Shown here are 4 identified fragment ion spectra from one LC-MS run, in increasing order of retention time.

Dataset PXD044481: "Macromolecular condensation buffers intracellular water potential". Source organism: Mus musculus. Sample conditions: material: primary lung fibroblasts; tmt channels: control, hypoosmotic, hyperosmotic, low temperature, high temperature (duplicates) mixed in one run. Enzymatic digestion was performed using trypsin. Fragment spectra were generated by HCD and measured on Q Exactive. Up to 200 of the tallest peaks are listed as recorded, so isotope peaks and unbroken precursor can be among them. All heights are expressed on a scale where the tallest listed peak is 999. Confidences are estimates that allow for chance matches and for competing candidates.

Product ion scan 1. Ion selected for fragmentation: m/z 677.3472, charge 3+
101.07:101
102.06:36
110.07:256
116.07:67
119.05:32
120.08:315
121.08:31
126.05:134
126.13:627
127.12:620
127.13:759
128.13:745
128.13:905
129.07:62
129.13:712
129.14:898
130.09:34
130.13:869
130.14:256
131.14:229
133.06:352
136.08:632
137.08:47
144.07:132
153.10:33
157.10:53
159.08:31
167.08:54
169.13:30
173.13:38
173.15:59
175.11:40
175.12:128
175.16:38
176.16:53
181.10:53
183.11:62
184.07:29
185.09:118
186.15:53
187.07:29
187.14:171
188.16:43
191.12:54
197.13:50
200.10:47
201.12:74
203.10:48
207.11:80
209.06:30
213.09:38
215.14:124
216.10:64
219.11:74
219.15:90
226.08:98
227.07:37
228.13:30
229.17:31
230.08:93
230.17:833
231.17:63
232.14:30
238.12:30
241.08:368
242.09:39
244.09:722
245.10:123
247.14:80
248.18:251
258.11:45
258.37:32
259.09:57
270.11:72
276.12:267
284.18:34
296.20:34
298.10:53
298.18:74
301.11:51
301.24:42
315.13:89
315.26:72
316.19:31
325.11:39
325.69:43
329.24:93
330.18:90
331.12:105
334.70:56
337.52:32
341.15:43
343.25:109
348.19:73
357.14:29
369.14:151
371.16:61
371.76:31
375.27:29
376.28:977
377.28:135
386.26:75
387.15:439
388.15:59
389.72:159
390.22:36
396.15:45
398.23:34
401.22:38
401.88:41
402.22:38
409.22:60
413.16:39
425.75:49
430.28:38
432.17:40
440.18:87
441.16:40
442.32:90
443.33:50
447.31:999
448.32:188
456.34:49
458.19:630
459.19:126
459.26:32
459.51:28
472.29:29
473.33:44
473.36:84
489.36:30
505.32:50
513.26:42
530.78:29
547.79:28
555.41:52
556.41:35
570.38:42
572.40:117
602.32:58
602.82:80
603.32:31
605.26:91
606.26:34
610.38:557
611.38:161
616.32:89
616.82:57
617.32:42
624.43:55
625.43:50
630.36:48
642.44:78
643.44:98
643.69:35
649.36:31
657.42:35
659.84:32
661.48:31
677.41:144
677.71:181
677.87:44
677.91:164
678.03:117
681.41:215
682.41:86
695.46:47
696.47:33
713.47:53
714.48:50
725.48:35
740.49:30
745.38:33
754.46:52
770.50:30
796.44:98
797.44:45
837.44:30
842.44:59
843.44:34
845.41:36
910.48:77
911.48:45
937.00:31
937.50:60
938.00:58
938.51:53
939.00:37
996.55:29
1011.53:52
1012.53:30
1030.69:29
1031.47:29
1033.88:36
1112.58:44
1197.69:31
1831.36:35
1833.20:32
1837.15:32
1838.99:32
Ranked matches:
* [Acetyl]-TDQAFVTLTTNDAYAK[TMT6plex] [99%]
Annotation:
y1 +K[TMT6plex] 376.28
y2 +A 447.31
y3 +Y 610.38
y4 +A 681.41
y5 +D 796.44
y6 +N 910.48
y7 +T 1011.53
y8 +T 1112.58
b1 +[Acetyl]-T 144.07
b2 +D 259.09
b3 +Q 387.15
b4 +A 458.19
b5 +F 605.26
y2-17 430.28
y5-18(2+) 389.72
y8-18(2+) 547.79
b2-18 241.08
b3-18 369.14
b4-18 440.18
b4-17 441.16
a1 116.07
internal-DA-28 159.08
internal-VT-28 173.13
internal-TT-28 175.11
internal-VT-18 183.11
internal-TT-18 185.09
internal-DA 187.07
internal-TL-28 187.14
internal-AF-28 191.12
internal-TL-18 197.13
internal-QA 200.10
internal-VT 201.12
internal-TT 203.10
internal-TL 215.14
internal-TN 216.10
internal-AF 219.11
internal-FV-28 219.15
internal-ND 230.08
internal-DQ 244.09
internal-FV 247.14
internal-TLT-18 298.18
internal-NDA 301.11
internal-DQA 315.13
internal-TLT 316.19
internal-FVT-18 330.18
internal-TND 331.12
internal-FVT 348.19
internal-TTND 432.17
immonium Q 101.07
immonium F 120.08
immonium Y 136.08
intact tag 230.17
tag reporter 126.13
tag reporter 127.12
tag reporter 127.13
tag reporter 128.13
tag reporter 128.13
tag reporter 129.13
tag reporter 129.14
tag reporter 130.13
tag reporter 130.14
tag reporter 131.14
immonium F iso1 121.08
immonium Y iso1 137.08
intact tag iso1 231.17
b2-18 iso1 242.09
internal-DQ iso1 245.10
y1 iso1 377.28
b3 iso1 388.15
y5-18(2+) iso1 390.22
y2 iso1 448.32
b4 iso1 459.19
b5 iso1 606.26
y3 iso1 611.38
y4 iso1 682.41
y5 iso1 797.44
y6 iso1 911.48
y7 iso1 1012.53

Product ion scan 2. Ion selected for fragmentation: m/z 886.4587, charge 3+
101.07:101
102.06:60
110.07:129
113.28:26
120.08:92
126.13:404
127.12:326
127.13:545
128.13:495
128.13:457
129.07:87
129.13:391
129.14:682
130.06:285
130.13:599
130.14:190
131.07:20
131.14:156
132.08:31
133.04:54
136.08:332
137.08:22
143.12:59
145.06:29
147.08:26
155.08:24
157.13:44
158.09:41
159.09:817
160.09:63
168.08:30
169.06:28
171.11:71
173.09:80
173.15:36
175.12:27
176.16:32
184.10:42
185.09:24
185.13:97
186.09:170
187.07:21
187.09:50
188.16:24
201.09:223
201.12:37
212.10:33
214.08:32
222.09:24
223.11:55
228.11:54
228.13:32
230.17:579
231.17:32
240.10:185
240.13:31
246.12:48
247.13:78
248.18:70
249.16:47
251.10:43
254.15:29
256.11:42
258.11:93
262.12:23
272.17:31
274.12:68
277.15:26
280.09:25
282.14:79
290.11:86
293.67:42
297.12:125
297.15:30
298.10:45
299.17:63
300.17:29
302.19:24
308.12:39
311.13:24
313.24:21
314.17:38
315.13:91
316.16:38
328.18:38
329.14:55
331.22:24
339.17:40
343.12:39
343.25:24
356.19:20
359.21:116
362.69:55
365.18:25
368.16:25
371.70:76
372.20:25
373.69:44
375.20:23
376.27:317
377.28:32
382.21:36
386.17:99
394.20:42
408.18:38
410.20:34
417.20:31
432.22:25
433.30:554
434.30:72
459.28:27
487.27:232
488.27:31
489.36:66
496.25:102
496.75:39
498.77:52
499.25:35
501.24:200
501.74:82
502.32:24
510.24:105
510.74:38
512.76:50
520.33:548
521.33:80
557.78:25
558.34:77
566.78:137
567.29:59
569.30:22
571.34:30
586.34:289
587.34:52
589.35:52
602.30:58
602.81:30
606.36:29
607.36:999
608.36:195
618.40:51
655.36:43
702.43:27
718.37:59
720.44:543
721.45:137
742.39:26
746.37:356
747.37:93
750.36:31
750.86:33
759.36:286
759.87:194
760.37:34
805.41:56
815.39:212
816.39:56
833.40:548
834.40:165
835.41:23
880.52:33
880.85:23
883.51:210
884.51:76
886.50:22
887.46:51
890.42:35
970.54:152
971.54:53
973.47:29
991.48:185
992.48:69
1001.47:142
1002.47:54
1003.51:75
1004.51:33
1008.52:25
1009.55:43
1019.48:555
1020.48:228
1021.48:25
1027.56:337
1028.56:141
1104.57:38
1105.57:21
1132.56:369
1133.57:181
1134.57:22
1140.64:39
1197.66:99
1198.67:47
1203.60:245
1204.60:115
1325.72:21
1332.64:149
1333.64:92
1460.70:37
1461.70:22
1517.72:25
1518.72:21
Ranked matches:
* [TMT6plex]-EQVC[Carbamidomethyl]SWLAEQGLGSYLSSGK[TMT6plex] [99%]
Annotation:
y1 +K[TMT6plex] 376.27
y2 +G 433.30
y3 +S 520.33
y4 +S 607.36
y5 +L 720.44
y6 +Y 883.51
y7 +S 970.54
y8 +G 1027.56
y9 +L 1140.64
y10 +G 1197.66
y11 +Q 1325.72
b1 +[TMT6plex]-E 359.21
b2 +Q 487.27
b3 +V 586.34
b4 +C[Carbamidomethyl] 746.37
b5 +S 833.40
b6 +W 1019.48
b7 +L 1132.56
b8 +A 1203.60
b9 +E 1332.64
b10 +Q 1460.70
b11 +G 1517.72
y3-18 502.32
y4-18 589.35
y5-18 702.43
y8-18 1009.55
b5-18 815.39
b6-18 1001.47
a1 331.22
a2 459.28
a3 558.34
a4 718.37
a5 805.41
a6 991.48
a7 1104.57
internal-GL-28 143.12
internal-GS 145.06
internal-LA-28 157.13
internal-QG-28 158.09
internal-GL 171.11
internal-AE-28 173.09
internal-LA 185.13
internal-QG 186.09
internal-AE 201.09
internal-LS 201.12
internal-SY-28 223.11
internal-QV 228.13
internal-EQ-18 240.10
internal-SW-28 246.12
internal-YL-28 249.16
internal-SY 251.10
internal-SW-18 256.11
internal-EQ 258.11
internal-WL-28 272.17
internal-SW 274.12
internal-YL 277.15
internal-GSY-18 290.11
internal-EQG-18 297.12
internal-QGL 299.17
internal-WL 300.17
internal-GSY 308.12
internal-AEQ-18 311.13
internal-LAE 314.17
internal-EQG 315.13
internal-AEQ 329.14
internal-QGLG 356.19
internal-AEQG 386.17
immonium Q 101.07
immonium E 102.06
immonium C(cam) 133.04
immonium Y 136.08
immonium W 159.09
intact tag 230.17
tag reporter 126.13
tag reporter 127.12
tag reporter 127.13
tag reporter 128.13
tag reporter 128.13
tag reporter 129.13
tag reporter 129.14
tag reporter 130.13
tag reporter 130.14
tag reporter 131.14
immonium Y iso1 137.08
immonium W iso1 160.09
intact tag iso1 231.17
y1 iso1 377.28
y2 iso1 434.30
b2 iso1 488.27
y3 iso1 521.33
b3 iso1 587.34
y4 iso1 608.36
y5 iso1 721.45
b4 iso1 747.37
b5-18 iso1 816.39
b5 iso1 834.40
b5 iso2 835.41
y6 iso1 884.51
y7 iso1 971.54
a6 iso1 992.48
b6-18 iso1 1002.47
b6 iso1 1020.48
b6 iso2 1021.48
y8 iso1 1028.56
a7 iso1 1105.57
b7 iso1 1133.57
b7 iso2 1134.57
y10 iso1 1198.67
b8 iso1 1204.60
b9 iso1 1333.64
b10 iso1 1461.70
b11 iso1 1518.72

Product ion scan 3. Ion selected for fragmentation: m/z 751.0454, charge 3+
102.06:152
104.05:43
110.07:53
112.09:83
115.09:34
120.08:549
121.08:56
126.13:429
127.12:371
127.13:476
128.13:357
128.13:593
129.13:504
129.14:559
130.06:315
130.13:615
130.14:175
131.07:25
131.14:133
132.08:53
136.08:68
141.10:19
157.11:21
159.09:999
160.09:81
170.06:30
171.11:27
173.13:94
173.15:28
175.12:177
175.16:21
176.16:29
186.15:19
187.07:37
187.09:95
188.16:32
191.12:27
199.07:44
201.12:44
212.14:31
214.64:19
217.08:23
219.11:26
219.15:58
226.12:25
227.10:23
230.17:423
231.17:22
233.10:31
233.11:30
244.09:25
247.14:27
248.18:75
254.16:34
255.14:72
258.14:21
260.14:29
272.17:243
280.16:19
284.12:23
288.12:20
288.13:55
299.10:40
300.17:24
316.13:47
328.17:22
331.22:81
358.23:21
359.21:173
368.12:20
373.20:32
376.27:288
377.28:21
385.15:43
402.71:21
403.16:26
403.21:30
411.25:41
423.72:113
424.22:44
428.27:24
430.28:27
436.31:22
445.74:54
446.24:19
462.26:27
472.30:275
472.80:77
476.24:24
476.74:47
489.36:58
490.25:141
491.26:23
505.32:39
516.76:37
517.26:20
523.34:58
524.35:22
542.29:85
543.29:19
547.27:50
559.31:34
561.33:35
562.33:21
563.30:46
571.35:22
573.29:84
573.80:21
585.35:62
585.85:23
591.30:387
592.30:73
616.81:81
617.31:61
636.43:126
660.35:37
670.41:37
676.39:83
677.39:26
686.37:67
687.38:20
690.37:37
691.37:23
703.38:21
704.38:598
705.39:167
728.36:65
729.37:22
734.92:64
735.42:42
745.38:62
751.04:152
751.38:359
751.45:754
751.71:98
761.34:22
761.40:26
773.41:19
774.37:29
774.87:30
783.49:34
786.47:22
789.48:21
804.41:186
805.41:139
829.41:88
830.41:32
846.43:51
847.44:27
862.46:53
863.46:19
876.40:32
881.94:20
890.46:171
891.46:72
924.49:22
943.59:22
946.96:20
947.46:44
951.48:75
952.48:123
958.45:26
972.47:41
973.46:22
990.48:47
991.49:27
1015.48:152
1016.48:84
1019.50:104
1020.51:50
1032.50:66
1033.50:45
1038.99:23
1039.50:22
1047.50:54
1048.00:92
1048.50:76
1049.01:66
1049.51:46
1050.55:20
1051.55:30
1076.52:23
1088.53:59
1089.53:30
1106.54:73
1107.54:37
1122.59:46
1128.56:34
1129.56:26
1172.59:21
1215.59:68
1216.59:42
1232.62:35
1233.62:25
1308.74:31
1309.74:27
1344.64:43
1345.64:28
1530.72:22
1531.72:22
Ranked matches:
* [TMT6plex]-EMTLWESLGETWMRPR [99%]
Annotation:
y1 +R 175.12
y2 +P 272.17
y3 +R 428.27
y3(2+) 214.64
y4 +M 559.31
y4(2+) 280.16
y5(2+) +W 373.20
y6 +T 846.43
y6(2+) 423.72
y8 +GE 1032.50
y8(2+) 516.76
y9(2+) +L 573.29
y10 +S 1232.62
y10(2+) 616.81
y12(2+) +WE 774.37
y15(2+) +MTL 946.96
b1 +[TMT6plex]-E 359.21
b2 +M 490.25
b3 +T 591.30
b4 +L 704.38
b5 +W 890.46
b6 +E 1019.50
b7 +S 1106.54
b14(2+) 990.48
y1-18 157.11
y2-18 254.16
y2-17 255.14
y3-17 411.25
y4-17 542.29
y5-17 728.36
y6-17 829.41
y7-17 958.45
y8-17 1015.48
y9-17 1128.56
y10-17 1215.59
y11-17 1344.64
y12-17 1530.72
b4-18 686.37
b7-18 1088.53
a1 331.22
a2 462.26
a3 563.30
a4 676.39
a5 862.46
precursor(3+) 751.04
internal-LG 171.11
internal-SL-28 173.13
internal-GE 187.07
internal-ES-18 199.07
internal-SL 201.12
internal-ES 217.08
internal-MT 233.10
internal-SLG 258.14
internal-TW-28 260.14
internal-GET 288.12
internal-TW 288.13
internal-LW 300.17
internal-WE 316.13
internal-WES-18 385.15
internal-WES 403.16
immonium E 102.06
immonium M 104.05
immonium R-17 112.09
immonium W 159.09
intact tag 230.17
tag reporter 126.13
tag reporter 127.12
tag reporter 127.13
tag reporter 128.13
tag reporter 128.13
tag reporter 129.13
tag reporter 129.14
tag reporter 130.13
tag reporter 130.14
tag reporter 131.14
immonium W iso1 160.09
intact tag iso1 231.17
y6(2+) iso1 424.22
b2 iso1 491.26
y8(2+) iso1 517.26
y4-17 iso1 543.29
y9(2+) iso1 573.80
b3 iso1 592.30
y10(2+) iso1 617.31
a4 iso1 677.39
b4-18 iso1 687.38
b4 iso1 705.39
y5-17 iso1 729.37
precursor(3+) iso1 751.38
precursor(3+) iso2 751.71
y12(2+) iso1 774.87
y6-17 iso1 830.41
y6 iso1 847.44
a5 iso1 863.46
b5 iso1 891.46
y15(2+) iso1 947.46
y8-17 iso1 1016.48
b6 iso1 1020.51
y8 iso1 1033.50
b7-18 iso1 1089.53
b7 iso1 1107.54
y9-17 iso1 1129.56
y10-17 iso1 1216.59
y10 iso1 1233.62
y11-17 iso1 1345.64
y12-17 iso1 1531.72

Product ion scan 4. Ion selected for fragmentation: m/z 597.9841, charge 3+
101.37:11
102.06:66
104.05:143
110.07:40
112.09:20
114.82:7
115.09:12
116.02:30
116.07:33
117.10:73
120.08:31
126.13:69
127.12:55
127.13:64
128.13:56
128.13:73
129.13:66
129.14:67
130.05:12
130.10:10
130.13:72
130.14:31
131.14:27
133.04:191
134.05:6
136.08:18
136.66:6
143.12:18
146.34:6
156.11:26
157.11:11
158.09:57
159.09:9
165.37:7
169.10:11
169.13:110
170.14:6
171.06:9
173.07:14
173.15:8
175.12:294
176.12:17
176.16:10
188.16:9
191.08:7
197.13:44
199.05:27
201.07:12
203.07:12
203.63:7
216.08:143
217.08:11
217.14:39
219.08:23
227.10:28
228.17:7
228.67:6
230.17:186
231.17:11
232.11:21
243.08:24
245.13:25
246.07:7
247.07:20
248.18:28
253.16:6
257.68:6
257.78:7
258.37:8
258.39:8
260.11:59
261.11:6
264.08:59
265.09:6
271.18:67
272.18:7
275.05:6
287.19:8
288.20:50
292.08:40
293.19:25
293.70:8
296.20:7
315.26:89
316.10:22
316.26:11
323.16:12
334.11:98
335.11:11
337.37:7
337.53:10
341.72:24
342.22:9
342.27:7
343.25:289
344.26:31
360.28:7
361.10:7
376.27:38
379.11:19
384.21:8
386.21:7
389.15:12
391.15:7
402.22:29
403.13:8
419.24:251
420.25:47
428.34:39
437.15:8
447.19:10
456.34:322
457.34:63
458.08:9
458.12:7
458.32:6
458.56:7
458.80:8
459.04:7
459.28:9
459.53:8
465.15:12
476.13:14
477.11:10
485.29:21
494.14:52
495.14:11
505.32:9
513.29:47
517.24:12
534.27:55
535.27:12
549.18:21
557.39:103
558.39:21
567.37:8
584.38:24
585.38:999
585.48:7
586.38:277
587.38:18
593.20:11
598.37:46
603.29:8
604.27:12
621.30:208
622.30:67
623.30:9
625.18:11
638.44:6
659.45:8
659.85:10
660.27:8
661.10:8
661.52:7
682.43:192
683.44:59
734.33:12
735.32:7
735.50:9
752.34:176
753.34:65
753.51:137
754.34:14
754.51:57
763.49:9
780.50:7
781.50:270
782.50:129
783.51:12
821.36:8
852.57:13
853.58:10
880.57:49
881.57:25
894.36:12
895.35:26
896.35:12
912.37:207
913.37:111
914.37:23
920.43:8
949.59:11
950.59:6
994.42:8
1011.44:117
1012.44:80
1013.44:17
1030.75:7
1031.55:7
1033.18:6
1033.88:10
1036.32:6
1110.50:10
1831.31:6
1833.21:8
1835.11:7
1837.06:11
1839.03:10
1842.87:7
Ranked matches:
* [TMT6plex]-LLEPVVC[Carbamidomethyl]MSDMLR [99%]
Annotation:
y1 +R 175.12
y2 +L 288.20
y3 +M 419.24
y4 +D 534.27
y5 +S 621.30
y6 +M 752.34
y7 +C[Carbamidomethyl] 912.37
y8 +V 1011.44
y9 +V 1110.50
b1 +[TMT6plex]-L 343.25
b2 +L 456.34
b3 +E 585.38
b4 +P 682.43
b5 +V 781.50
b6 +V 880.57
y1-18 157.11
y1-17 158.09
y2-17 271.18
y3-17 402.22
y4-17 517.24
y5-18 603.29
y6-18 734.33
y6-17 735.32
y7-18 894.36
y7-17 895.35
y8-17 994.42
b3-18 567.37
b5-18 763.49
a1 315.26
a2 428.34
a3 557.39
a5 753.51
a6 852.57
internal-PV-28 169.13
internal-MS-28 191.08
internal-PV 197.13
internal-MS-18 201.07
internal-SD 203.07
internal-ML-28 217.14
internal-MS 219.08
internal-EP 227.10
internal-VC[Carbamidomethyl]-28 232.11
internal-ML 245.13
internal-DM 247.07
internal-VC[Carbamidomethyl] 260.11
internal-C[Carbamidomethyl]M-28 264.08
internal-C[Carbamidomethyl]M 292.08
internal-PVV 296.20
internal-MSD-18 316.10
internal-MSD 334.11
internal-C[Carbamidomethyl]MS-18 361.10
internal-C[Carbamidomethyl]MS 379.11
internal-VC[Carbamidomethyl]M 391.15
internal-SDML 447.19
internal-MSDM 465.15
internal-C[Carbamidomethyl]MSD 494.14
immonium E 102.06
immonium M 104.05
immonium R-17 112.09
immonium C(cam) 133.04
intact tag 230.17
tag reporter 126.13
tag reporter 127.12
tag reporter 127.13
tag reporter 128.13
tag reporter 128.13
tag reporter 129.13
tag reporter 129.14
tag reporter 130.13
tag reporter 130.14
tag reporter 131.14
immonium C(cam) iso1 134.05
internal-PV-28 iso1 170.14
y1 iso1 176.12
intact tag iso1 231.17
internal-VC[Carbamidomethyl] iso1 261.11
internal-C[Carbamidomethyl]M-28 iso1 265.09
y2-17 iso1 272.18
a1 iso1 316.26
internal-MSD iso1 335.11
b1 iso1 344.26
y3 iso1 420.25
b2 iso1 457.34
internal-C[Carbamidomethyl]MSD iso1 495.14
y4 iso1 535.27
a3 iso1 558.39
b3 iso1 586.38
b3 iso2 587.38
y5 iso1 622.30
y5 iso2 623.30
b4 iso1 683.44
y6 iso1 753.34
y6 iso2 754.34
a5 iso1 754.51
b5 iso1 782.50
b5 iso2 783.51
a6 iso1 853.58
b6 iso1 881.57
y7-17 iso1 896.35
y7 iso1 913.37
y7 iso2 914.37
y8 iso1 1012.44
y8 iso2 1013.44